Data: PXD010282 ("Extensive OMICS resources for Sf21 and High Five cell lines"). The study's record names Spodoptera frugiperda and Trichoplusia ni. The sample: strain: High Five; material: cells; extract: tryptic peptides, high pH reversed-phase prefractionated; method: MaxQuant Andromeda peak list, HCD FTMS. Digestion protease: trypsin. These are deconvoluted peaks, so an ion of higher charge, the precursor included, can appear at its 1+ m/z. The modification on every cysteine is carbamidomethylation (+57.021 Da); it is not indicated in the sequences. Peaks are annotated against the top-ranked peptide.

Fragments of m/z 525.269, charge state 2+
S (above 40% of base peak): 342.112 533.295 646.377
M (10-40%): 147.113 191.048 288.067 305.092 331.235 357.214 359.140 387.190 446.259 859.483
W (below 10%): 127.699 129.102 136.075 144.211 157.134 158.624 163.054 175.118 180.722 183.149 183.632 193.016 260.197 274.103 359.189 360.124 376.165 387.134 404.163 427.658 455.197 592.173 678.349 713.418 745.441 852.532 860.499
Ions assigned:
129.102  y1-H2O
147.113  y1
163.054  a1
191.048  b1
260.197  y2
274.103  internal-SDA
288.067  b2-NH3
305.092  b2
331.235  y3
376.165  a3
387.134  b3-NH3
387.190  internal-LSDA
404.163  b3
446.259  y4
533.295  y5
646.377  y6
745.441  y7
859.483  y8
Candidate: (+43.01)-M(+15.99)NVLSDALK (confidence 90%)
Chemical formula: C43H76N12O16S
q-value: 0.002
Observed mass: 1048.523 Da